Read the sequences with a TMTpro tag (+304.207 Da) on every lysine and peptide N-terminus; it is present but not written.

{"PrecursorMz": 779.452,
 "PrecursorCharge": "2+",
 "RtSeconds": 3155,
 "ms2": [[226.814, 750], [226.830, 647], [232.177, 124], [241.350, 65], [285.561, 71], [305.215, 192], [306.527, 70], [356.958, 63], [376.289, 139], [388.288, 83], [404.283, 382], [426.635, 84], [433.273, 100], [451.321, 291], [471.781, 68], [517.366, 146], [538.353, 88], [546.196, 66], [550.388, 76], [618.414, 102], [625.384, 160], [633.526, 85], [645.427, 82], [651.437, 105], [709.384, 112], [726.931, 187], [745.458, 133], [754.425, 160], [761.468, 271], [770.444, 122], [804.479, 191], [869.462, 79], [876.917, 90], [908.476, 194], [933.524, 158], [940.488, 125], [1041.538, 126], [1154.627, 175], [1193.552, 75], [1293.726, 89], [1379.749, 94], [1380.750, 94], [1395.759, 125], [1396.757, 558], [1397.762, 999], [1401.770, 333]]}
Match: VLTADESKS, probability 99%
Modifications: only the fixed ones | Calculated mass: 1556.8907 Da | Share of listed intensity explained: 29% | Bond coverage: 7 of 8 | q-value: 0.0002 | Residues the ladder does not order: A4-D5
Fragment annotation: 404.283 is b1; 305.215 is cleaved tag; 804.479 is b5; 726.931 is b8++; 1154.627 is y8; 754.425 is y4; 625.384 is y3; 933.524 is b6; 517.366 is b2; 376.289 is a1; 1041.538 is y7; 940.488 is y6; 770.444 is precursor-H2O++; 618.414 is b3; 538.353 is y2

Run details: The protease used was trypsin. Data were collected on Orbitrap Fusion Lumos.